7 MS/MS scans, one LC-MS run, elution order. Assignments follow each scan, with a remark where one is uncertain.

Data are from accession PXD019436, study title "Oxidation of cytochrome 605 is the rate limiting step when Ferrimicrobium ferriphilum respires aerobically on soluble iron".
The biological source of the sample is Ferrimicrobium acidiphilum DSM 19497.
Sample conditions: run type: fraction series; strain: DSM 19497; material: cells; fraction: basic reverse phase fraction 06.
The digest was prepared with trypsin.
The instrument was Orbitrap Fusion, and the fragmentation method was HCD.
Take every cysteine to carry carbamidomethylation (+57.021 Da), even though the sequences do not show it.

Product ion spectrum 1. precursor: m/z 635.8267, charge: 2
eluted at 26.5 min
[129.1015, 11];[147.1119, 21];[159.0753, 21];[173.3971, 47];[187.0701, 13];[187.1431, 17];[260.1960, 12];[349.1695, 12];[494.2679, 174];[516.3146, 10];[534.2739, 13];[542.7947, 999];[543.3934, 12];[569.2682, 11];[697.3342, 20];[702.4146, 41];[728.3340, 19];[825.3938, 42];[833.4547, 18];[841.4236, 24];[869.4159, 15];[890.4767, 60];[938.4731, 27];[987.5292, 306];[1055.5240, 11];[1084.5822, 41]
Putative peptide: DAPPGMSVQQIK, very high
Calculated monoisotopic mass: 1269.6387 Da
Mass error: +0.1 ppm
Matched intensity: 87%
Bond coverage: 8 of 11
Peptide ends: one end was not made by the enzyme
Ions assigned:
m/z 147.1119: y1
m/z 260.1960: y2
m/z 516.3146: y4
m/z 702.4146: y6
m/z 833.4547: y7
m/z 890.4767: y8
m/z 987.5292: y9
m/z 494.2679: y9++
m/z 1084.5822: y10
m/z 542.7947: y10++
m/z 187.0701: b2
m/z 129.1015: y1-H2O
m/z 159.0753: a2

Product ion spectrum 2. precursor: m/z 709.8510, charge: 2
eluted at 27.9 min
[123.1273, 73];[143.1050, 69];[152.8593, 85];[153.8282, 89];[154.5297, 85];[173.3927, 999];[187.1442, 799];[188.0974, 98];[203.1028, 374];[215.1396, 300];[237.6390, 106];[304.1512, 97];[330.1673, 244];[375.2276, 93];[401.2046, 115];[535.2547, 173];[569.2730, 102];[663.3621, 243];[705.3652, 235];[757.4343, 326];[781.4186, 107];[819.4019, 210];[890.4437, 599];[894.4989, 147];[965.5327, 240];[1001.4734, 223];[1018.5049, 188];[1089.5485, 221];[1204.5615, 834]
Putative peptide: TLDAQANGLCLDK, very high
Calculated monoisotopic mass: 1417.6871 Da
Mass error: +0.2 ppm
Matched intensity: 57%
Bond coverage: 8 of 12
Peptide ends: one end was not made by the enzyme
Ions assigned:
m/z 375.2276: y3
m/z 535.2547: y4
m/z 705.3652: y6
m/z 819.4019: y7
m/z 890.4437: y8
m/z 1018.5049: y9
m/z 1089.5485: y10
m/z 1204.5615: y11
m/z 215.1396: b2
m/z 330.1673: b3
m/z 401.2046: b4
m/z 1001.4734: y9-NH3
m/z 187.1442: a2

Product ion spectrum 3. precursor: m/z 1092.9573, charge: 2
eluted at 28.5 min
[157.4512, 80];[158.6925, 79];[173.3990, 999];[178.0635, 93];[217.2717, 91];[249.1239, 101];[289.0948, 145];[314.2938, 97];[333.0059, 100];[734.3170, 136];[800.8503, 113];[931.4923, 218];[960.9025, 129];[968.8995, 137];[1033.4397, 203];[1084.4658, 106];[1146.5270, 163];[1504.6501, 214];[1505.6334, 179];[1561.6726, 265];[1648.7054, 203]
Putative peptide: TFCQSGPCTINNAHNTESF, high
Calculated monoisotopic mass: 2183.9001 Da
Mass error: -0.0 ppm
Matched intensity: 37%
Bond coverage: 7 of 18
Peptide ends: one end was not made by the enzyme
Ions assigned:
m/z 734.3170: y6
m/z 1033.4397: y9
m/z 1146.5270: y10
m/z 1504.6501: y13
m/z 1561.6726: y14
m/z 1648.7054: y15
m/z 968.8995: y17++
m/z 249.1239: b2

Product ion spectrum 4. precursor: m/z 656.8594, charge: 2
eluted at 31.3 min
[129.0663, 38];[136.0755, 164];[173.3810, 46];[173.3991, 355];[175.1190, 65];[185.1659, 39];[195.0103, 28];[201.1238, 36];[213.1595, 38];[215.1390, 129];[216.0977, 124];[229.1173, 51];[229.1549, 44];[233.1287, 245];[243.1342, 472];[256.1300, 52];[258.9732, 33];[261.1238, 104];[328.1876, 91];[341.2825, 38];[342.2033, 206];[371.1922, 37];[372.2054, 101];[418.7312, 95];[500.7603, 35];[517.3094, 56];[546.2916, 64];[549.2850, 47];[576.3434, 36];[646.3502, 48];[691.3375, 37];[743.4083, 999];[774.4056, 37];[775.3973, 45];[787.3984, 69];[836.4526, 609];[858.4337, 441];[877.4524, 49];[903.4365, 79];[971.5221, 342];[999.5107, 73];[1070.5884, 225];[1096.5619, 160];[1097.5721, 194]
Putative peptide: LEVLDPETAAVR, very high
Calculated monoisotopic mass: 1311.7034 Da
Mass error: +0.6 ppm
Matched intensity: 53%
Bond coverage: 7 of 11
Peptide ends: one end was not made by the enzyme
Ions assigned:
m/z 175.1190: y1
m/z 517.3094: y5
m/z 646.3502: y6
m/z 743.4083: y7
m/z 372.2054: y7++
m/z 858.4337: y8
m/z 971.5221: y9
m/z 1070.5884: y10
m/z 243.1342: b2
m/z 342.2033: b3
m/z 215.1390: a2
m/z 185.1659: int VL-CO
m/z 201.1238: int EV-CO
m/z 213.1595: int VL
m/z 229.1173: int EV
m/z 328.1876: int VLD

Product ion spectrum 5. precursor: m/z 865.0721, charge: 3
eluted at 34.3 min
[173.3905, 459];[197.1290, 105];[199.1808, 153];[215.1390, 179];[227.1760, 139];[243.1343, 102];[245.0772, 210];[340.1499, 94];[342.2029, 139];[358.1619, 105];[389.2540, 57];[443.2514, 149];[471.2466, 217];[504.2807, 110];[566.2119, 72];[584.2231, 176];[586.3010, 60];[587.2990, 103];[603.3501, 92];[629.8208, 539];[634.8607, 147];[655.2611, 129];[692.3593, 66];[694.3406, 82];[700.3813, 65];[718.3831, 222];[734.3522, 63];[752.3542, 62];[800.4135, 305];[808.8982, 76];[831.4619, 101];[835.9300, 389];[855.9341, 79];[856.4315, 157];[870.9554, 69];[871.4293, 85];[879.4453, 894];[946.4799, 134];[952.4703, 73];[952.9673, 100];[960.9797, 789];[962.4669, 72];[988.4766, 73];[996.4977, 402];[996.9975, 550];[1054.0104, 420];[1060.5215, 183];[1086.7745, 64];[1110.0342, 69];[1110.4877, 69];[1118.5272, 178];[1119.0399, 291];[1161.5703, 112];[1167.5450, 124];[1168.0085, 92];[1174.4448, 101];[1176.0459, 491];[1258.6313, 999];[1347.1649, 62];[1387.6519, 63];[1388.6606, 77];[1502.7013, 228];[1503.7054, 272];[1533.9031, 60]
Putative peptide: ELDEDAYSASEDLGINLSRPERN, high
Calculated monoisotopic mass: 2592.1940 Da
Mass error: +0.2 ppm
Matched intensity: 46%
Bond coverage: 9 of 22
Peptide ends: one end was not made by the enzyme
Ions assigned:
m/z 634.8607: y11++
m/z 800.4135: y14++
m/z 835.9300: y15++
m/z 879.4453: y16++
m/z 960.9797: y17++
m/z 996.4977: y18++
m/z 1054.0104: y19++
m/z 1118.5272: y20++
m/z 1176.0459: y21++
m/z 243.1343: b2
m/z 358.1619: b3
m/z 952.4703: y17-NH3++
m/z 340.1499: b3-H2O
m/z 584.2231: b5-H2O
m/z 655.2611: b6-H2O
m/z 215.1390: a2
m/z 245.0772: int DE
m/z 952.9673: y17-NH3++ isotope
m/z 996.9975: y18++ isotope

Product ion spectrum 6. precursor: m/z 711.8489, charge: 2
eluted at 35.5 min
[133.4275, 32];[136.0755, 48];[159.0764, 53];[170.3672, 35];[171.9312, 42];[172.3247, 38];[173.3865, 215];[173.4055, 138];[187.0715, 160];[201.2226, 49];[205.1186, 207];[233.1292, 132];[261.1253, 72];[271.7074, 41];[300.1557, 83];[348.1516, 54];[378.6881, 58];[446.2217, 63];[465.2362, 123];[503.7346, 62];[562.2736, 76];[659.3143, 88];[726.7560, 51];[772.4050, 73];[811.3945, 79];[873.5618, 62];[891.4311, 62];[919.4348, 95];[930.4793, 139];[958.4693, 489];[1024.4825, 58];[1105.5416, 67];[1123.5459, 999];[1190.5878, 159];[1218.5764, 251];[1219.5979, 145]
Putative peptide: DALPQ(deam)REFPYSV, moderate
Ions assigned:
m/z 205.1186: y2
m/z 465.2362: y4
m/z 1123.5459: y9
m/z 562.2736: y9++
m/z 187.0715: b2
m/z 300.1557: b3
m/z 811.3945: b7
m/z 958.4693: b8
m/z 1218.5764: b10
m/z 1105.5416: y9-H2O
m/z 1219.5979: y10-NH3
m/z 159.0764: a2
m/z 1190.5878: a10
m/z 233.1292: int PY-CO
m/z 261.1253: int PY
m/z 659.3143: int PQ(deam)REF
m/z 136.0755: Y immonium

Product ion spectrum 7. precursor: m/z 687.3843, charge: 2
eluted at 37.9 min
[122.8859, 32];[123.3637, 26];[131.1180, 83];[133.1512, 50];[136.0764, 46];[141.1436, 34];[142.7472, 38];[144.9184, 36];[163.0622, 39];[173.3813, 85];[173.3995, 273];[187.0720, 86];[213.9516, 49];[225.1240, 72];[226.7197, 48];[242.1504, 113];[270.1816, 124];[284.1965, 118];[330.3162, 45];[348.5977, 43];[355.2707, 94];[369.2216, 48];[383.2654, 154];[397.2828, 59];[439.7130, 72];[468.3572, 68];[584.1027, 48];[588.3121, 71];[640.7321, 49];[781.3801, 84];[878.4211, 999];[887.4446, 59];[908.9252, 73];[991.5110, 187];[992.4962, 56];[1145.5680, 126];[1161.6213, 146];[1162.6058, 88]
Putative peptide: VLGLLPTGGYMPR, high
Calculated monoisotopic mass: 1372.7537 Da
Mass error: +0.3 ppm
Matched intensity: 53%
Bond coverage: 5 of 12
Peptide ends: one end was not made by the enzyme
Ions assigned:
m/z 781.3801: y7
m/z 878.4211: y8
m/z 439.7130: y8++
m/z 991.5110: y9
m/z 1161.6213: y11
m/z 270.1816: b3
m/z 383.2654: b4
m/z 355.2707: a4
m/z 284.1965: int LGL
m/z 397.2828: int LGLL
m/z 136.0764: Y immonium